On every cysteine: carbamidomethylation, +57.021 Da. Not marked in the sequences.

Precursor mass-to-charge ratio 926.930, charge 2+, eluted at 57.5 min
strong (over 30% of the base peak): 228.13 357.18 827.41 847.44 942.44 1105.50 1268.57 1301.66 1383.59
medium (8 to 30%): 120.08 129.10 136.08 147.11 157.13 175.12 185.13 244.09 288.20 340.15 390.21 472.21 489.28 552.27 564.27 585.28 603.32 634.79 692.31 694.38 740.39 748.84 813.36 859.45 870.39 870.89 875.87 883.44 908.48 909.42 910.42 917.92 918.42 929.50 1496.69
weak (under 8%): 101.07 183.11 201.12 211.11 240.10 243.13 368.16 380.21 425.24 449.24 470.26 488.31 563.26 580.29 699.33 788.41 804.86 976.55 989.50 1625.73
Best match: LNELDYYDSHNVNTR
Certainty: high, 99%
Alternative assignments: -
PTMs: none
Elemental formula: C79H117N23O29
Monoisotopic mass: 1851.8388 Da
Intensity explained: 59%
Backbone bonds with an ion: 13 of 14
Protein: Alpha-actinin-4 (ACTN4, O43707)
Protein positions: 480-494
Taxon: Homo sapiens
Neutral mass: 1851.845 Da
Peak labels: y1+ at 175.12 | y3+ at 390.21 | y4+ at 489.28 | y5+ at 603.32 | y6+ at 740.39 | y7+ at 827.41 | y8+ at 942.44 | y9+ at 1105.50 | y10+ at 1268.57 | y10++ at 634.79 | y11+ at 1383.59 | y11++ at 692.31 | y12+ at 1496.69 | y12++ at 748.84 | y13+ at 1625.73 | y13++ at 813.36 | y14++ at 870.39 | b2+ at 228.13 | b3+ at 357.18 | b4+ at 470.26 | b5+ at 585.28 | y13-NH3++ at 804.86 | b2-NH3+ at 211.11 | b3-NH3+ at 340.15 | precursor-H2O++ at 917.92 | precursor-NH3++ at 918.42 | internal EL at 243.13 | internal NE at 244.09 | internal NELD at 472.21 | imm(Y) at 136.08 | y14++ isotope at 870.89

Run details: Organism(s): Homo sapiens. Sample conditions: material: saliva; clinical group: healthy; fraction: 8. Acquired with HCD fragmentation.